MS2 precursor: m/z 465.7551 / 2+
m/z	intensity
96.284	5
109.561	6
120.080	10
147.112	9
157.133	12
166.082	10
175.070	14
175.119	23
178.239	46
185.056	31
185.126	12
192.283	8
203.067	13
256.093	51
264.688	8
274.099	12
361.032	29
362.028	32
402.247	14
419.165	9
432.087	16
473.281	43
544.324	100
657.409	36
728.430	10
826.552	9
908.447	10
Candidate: DSALAALNR 0.99
PTMs: none; Molecular formula: C38H67N13O14; Precursor error: +2.8 ppm; Share of listed intensity explained: 60%; Cleavages seen: 6 of 8; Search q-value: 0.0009; Precursor neutral mass: 929.496 Da
Identified fragments:
  544.32 y5+
  256.09 b3-H2O+
  473.28 y4+
  657.41 y6+
  185.06 b2-H2O+
  175.12 y1+
  175.07 a2+
  402.25 y3+
  203.07 b2+
  274.10 b3+
  728.43 y7+

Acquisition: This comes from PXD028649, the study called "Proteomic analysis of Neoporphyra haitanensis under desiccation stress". The specimen is from Pyropia haitanensis. Protease for the digest: trypsin. Data were collected with HCD fragmentation on Orbitrap Fusion Lumos.